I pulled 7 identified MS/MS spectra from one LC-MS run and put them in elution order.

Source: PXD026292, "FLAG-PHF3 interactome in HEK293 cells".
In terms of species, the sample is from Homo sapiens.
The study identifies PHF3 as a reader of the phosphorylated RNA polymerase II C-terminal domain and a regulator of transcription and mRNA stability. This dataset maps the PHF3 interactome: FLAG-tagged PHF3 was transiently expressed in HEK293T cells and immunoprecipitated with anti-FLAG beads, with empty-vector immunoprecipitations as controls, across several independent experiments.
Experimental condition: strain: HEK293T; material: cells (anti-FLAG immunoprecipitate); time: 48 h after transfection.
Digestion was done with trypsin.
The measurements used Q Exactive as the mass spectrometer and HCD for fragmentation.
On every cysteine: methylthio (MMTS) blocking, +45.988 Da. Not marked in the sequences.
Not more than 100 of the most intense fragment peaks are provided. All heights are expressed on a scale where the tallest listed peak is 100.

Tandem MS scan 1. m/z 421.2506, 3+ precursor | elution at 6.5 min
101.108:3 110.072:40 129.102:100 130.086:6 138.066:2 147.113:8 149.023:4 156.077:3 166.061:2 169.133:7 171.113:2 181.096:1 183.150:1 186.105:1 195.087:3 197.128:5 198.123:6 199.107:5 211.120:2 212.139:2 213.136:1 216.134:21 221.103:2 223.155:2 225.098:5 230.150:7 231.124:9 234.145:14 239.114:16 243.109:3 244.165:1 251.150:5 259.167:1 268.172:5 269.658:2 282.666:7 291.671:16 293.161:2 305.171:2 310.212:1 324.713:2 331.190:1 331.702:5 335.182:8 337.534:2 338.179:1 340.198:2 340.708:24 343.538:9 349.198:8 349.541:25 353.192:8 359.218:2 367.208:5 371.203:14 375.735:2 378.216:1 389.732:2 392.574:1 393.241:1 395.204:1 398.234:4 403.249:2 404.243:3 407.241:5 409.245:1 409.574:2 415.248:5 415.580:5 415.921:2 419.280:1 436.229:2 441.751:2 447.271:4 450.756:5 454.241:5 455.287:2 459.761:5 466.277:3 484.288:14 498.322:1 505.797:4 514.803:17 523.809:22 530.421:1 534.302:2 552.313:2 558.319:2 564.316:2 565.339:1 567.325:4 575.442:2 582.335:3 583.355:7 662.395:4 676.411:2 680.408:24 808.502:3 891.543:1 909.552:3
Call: SKHTKPVIHSK
Estimated probability: 0.99
Formula: C56H96N18O15; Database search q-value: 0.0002; Protein match: PHD finger protein 3 (PHF3, Q92576); Precursor neutral mass: 1260.730 Da
Peak labels: 101.11 [imm. K]; 110.07 [imm. H]; 129.10 [y1-18]; 130.09 [y1-17]; 147.11 [y1]; 169.13 [internal-PV-28]; 186.11 [y3(2+)]; 197.13 [internal-PV]; 198.12 [b2-18]; 199.11 [b2-17]; 211.12 [internal-HT-28]; 212.14 [internal-TK-18]; 216.13 [b2]; 221.10 [internal-HT-18]; 223.16 [internal-IH-28]; 225.10 [internal-HS]; 230.15 [internal-TK]; 234.15 [y2]; 239.11 [internal-HT]; 251.15 [internal-IH]; 282.67 [b5-18(2+)]; 291.67 [b5(2+)]; 310.21 [internal-PVI]; 331.19 [b6-18(2+)]; 331.70 [y6-18(2+)]; 335.18 [b3-18]; 338.18 [internal-IHS]; 340.20 [b6(2+)]; 340.71 [y6(2+)]; 349.20 [internal-KHT-18]; 349.54 [y9(3+)]; 353.19 [b3]; 367.21 [internal-KHT]; 371.20 [y3]; 389.73 [b7(2+)]; 415.25 [parent-18(3+)]; 415.58 [parent-18(3+) 13C]; 436.23 [b4-18]; 447.27 [internal-PVIH]; 454.24 [b4]; 466.28 [y4-18]; 484.29 [y4]; 505.80 [b9-18(2+)]; 514.80 [b9(2+)]; 523.81 [y9(2+)]; 534.30 [internal-PVIHS]; 558.32 [b10(2+)]; 582.34 [b5]; 583.36 [y5]; 662.40 [y6-18]; 680.41 [y6]; 808.50 [y7]; 891.54 [b8]; 909.55 [y8]

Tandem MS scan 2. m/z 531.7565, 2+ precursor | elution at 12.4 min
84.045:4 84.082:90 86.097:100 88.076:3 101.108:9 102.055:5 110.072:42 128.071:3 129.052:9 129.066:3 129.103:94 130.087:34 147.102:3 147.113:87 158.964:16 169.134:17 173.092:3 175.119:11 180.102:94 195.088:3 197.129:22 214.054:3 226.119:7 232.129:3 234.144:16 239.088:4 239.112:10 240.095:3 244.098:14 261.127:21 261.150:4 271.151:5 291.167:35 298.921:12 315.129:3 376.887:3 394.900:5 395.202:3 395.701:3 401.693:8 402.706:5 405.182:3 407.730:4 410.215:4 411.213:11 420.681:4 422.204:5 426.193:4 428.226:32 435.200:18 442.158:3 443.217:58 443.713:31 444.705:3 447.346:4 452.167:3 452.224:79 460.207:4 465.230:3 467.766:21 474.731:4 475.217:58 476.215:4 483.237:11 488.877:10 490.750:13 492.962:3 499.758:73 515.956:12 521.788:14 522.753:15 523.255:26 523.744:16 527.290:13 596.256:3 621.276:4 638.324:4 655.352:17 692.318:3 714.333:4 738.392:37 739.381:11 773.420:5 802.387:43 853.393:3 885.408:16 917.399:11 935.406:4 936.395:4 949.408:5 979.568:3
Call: IM(ox)M(ox)QVHGSK
Estimated probability: 0.99
Formula: C43H75N13O14S2; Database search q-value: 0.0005; Protein match: Mitochondrial adenyl nucleotide antiporter SLC25A24 (SLC25A24, Q6NUK1); Precursor neutral mass: 1061.498 Da
Peak labels: 84.05 [imm. Q-17]; 84.08 [imm. K-17]; 86.10 [imm. L/I]; 101.11 [imm. K]; 110.07 [imm. H]; 129.10 [y1-18]; 130.09 [y1-17]; 147.11 [y1]; 197.13 [b2-64]; 234.14 [y2]; 261.13 [b2]; 291.17 [y3]; 401.69 [y7(2+)]; 410.22 [y4-18]; 428.23 [y4]; 443.22 [y8-64(2+)]; 475.22 [y8(2+)]; 499.76 [parent-64(2+)]; 522.75 [parent-18(2+)]; 527.29 [y5]; 638.32 [y6-17]; 655.35 [y6]; 738.39 [y7-64]; 802.39 [y7]

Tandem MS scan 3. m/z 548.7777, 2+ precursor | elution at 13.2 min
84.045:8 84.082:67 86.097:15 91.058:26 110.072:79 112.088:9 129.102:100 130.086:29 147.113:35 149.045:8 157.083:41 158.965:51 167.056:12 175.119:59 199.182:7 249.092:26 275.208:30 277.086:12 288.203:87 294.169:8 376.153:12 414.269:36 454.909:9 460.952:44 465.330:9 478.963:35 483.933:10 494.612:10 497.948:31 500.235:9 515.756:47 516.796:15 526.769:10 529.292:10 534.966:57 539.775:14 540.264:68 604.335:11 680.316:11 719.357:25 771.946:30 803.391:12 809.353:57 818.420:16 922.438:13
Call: HREQEELR
Estimated probability: 0.90
Formula: C44H73N17O16; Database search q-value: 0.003; Protein match: Paraspeckle component 1 (PSPC1, Q8WXF1); Precursor neutral mass: 1095.541 Da
Peak labels: 84.05 [imm. E-18]; 86.10 [imm. L/I]; 110.07 [imm. H]; 112.09 [imm. R-17]; 175.12 [y1]; 288.20 [y2]; 294.17 [b2]; 500.24 [internal-QEEL]; 539.78 [parent-18(2+)]; 540.26 [parent-17(2+)]; 680.32 [b5]; 803.39 [y6]; 809.35 [b6]; 922.44 [b7]

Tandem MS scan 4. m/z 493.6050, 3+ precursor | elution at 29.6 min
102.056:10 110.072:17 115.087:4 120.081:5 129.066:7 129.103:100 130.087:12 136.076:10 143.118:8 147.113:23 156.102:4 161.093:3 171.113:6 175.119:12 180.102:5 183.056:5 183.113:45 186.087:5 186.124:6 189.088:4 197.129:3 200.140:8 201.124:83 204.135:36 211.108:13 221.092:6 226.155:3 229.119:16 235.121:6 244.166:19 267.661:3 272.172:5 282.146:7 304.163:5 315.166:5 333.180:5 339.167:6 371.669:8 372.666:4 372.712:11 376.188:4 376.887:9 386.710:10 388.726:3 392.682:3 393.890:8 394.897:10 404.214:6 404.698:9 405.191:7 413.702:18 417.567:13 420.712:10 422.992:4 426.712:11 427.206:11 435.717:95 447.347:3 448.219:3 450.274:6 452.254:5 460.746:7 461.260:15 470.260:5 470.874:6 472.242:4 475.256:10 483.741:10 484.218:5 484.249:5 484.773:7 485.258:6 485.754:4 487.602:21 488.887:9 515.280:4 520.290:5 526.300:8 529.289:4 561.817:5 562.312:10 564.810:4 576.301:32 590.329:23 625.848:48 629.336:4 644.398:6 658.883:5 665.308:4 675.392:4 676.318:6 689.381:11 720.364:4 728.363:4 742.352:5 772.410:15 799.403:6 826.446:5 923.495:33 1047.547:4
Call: EVAGAKPHITAAEGK
Estimated probability: 0.99
Formula: C64H107N19O21; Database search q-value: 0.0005; Protein match: MICOS complex subunit MIC60 (IMMT, Q16891); Precursor neutral mass: 1477.793 Da
Peak labels: 102.06 [a1]; 110.07 [imm. H]; 129.07 [internal-AG]; 129.10 [y1-18]; 130.09 [y1-17]; 143.12 [internal-VA-28]; 147.11 [y1]; 171.11 [internal-VA]; 186.12 [y2-18]; 200.14 [internal-AK]; 201.12 [a2]; 204.14 [y2]; 211.11 [b2-18]; 226.16 [internal-KP]; 229.12 [b2]; 235.12 [internal-PH]; 282.15 [b3-18]; 315.17 [y3-18]; 333.18 [y3]; 339.17 [b4-18]; 386.71 [b8-18(2+)]; 393.89 [y12(3+)]; 404.21 [y4]; 417.57 [y13(3+)]; 452.25 [b9(2+)]; 475.26 [y5]; 487.60 [parent-18(3+)]; 520.29 [internal-PHITA]; 526.30 [y10(2+)]; 529.29 [b11-18(2+)]; 561.82 [y11(2+)]; 564.81 [b12-18(2+)]; 576.30 [y6]; 590.33 [y12(2+)]; 625.85 [y13(2+)]; 629.34 [b13-18(2+)]; 689.38 [y7]; 772.41 [b8-18]; 826.45 [y8]; 923.50 [y9]

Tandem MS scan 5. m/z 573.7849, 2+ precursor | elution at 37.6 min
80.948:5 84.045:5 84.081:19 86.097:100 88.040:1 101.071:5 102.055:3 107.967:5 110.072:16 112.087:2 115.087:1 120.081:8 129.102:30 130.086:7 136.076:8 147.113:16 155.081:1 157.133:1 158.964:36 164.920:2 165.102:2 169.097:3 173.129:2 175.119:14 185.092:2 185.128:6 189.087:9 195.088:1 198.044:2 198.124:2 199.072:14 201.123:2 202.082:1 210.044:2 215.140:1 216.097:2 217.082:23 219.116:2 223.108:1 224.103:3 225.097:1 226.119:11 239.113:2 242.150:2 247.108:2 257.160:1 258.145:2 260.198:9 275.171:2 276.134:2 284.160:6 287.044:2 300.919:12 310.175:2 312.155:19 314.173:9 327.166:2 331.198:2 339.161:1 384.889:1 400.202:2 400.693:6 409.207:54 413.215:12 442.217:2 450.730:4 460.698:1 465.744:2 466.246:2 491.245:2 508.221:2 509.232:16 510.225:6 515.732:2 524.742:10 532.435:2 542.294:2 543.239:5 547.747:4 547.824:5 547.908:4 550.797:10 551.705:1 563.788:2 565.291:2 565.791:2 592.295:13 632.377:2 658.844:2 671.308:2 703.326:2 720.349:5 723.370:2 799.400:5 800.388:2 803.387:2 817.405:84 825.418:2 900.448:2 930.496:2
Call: DTIPQTSEQK
Estimated probability: 0.99
Formula: C47H79N13O20; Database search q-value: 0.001; Protein match: Synergin gamma (SYNRG, Q9UMZ2); Precursor neutral mass: 1145.555 Da
Peak labels: 84.05 [imm. E-18]; 84.08 [imm. K-17]; 86.10 [imm. L/I]; 88.04 [a1]; 101.07 [imm. Q]; 102.06 [imm. E]; 129.10 [y1-18]; 130.09 [y1-17]; 147.11 [y1]; 189.09 [a2]; 198.12 [internal-PQ-28]; 199.07 [b2-18]; 215.14 [internal-TI]; 217.08 [b2]; 226.12 [internal-PQ]; 257.16 [y2-18]; 258.15 [y2-17]; 275.17 [y2]; 312.16 [b3-18]; 327.17 [internal-PQT]; 400.20 [y7-18(2+)]; 400.69 [y7-17(2+)]; 409.21 [y7(2+)]; 465.74 [y8(2+)]; 491.25 [y4]; 543.24 [internal-PQTSE]; 592.30 [y5]; 703.33 [y6-17]; 720.35 [y6]; 799.40 [y7-18]; 800.39 [y7-17]; 817.41 [y7]; 930.50 [y8]

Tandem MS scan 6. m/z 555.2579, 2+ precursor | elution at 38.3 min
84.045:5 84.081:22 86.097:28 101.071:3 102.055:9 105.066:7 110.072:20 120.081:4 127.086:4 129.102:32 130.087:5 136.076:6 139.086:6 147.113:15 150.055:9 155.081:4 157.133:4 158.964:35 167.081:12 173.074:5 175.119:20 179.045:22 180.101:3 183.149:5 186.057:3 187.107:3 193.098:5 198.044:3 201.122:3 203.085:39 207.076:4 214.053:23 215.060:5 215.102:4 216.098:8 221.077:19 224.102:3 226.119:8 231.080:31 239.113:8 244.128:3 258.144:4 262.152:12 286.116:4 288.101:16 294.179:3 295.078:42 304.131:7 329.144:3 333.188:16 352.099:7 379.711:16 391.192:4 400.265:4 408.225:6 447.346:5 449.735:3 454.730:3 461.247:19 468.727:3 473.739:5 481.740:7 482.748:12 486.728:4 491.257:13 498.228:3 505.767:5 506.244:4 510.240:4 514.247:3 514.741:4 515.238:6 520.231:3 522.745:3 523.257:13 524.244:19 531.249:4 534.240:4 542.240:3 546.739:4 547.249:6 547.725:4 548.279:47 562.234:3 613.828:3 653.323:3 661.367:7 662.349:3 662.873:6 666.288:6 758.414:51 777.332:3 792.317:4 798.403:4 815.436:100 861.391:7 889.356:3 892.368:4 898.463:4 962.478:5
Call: M(ox)M(ox)GPLSQASR
Estimated probability: 0.99
Formula: C43H76N14O16S2; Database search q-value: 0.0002; Protein match: PHD finger protein 3 (PHF3, Q92576); Precursor neutral mass: 1108.501 Da
Peak labels: 84.05 [imm. Q-17]; 86.10 [imm. L/I]; 101.07 [imm. Q]; 175.12 [y1]; 231.08 [b2-64]; 262.15 [y2]; 288.10 [b3-64]; 295.08 [b2]; 333.19 [y3]; 352.10 [b3]; 379.71 [y7(2+)]; 408.23 [y8(2+)]; 461.25 [y4]; 481.74 [y9(2+)]; 523.26 [parent-64(2+)]; 531.25 [y5-17]; 534.24 [a5]; 546.74 [parent-17(2+)]; 548.28 [y5]; 562.23 [b5]; 661.37 [y6]; 758.41 [y7]; 777.33 [b7]; 798.40 [y8-17]; 815.44 [y8]; 962.48 [y9]

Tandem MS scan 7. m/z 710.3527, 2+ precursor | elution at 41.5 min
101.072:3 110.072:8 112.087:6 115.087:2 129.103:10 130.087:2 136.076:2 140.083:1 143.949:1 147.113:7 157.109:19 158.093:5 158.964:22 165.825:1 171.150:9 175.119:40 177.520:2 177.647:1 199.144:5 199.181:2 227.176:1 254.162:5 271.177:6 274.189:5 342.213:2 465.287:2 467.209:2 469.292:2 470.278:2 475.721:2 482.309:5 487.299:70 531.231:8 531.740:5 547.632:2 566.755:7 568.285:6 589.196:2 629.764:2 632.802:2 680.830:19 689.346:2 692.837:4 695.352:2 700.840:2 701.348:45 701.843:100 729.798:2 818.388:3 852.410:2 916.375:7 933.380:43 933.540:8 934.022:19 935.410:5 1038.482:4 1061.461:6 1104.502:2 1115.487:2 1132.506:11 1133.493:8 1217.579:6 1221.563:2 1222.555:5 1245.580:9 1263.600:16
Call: RPQGESYDQAIR
Estimated probability: 0.99
Formula: C59H94N20O21; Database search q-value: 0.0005; Protein match: Transcription elongation factor SPT6 (SUPT6H, Q7KZ85); Precursor neutral mass: 1418.691 Da
Peak labels: 101.07 [imm. Q]; 112.09 [imm. R-17]; 136.08 [imm. Y]; 157.11 [y1-18]; 158.09 [y1-17]; 175.12 [y1]; 254.16 [b2]; 271.18 [y2-17]; 342.21 [y3-17]; 467.21 [b8(2+)]; 469.29 [y4-18]; 470.28 [y4-17]; 487.30 [y4]; 531.23 [b9(2+)]; 566.76 [b10(2+)]; 568.29 [b5]; 701.35 [parent-18(2+)]; 701.84 [parent-17(2+)]; 818.39 [b7]; 852.41 [y7]; 916.38 [b8-17]; 1038.48 [y9]; 1061.46 [b9]; 1104.50 [a10]; 1115.49 [b10-17]; 1132.51 [b10]; 1245.58 [b11]; 1263.60 [y11]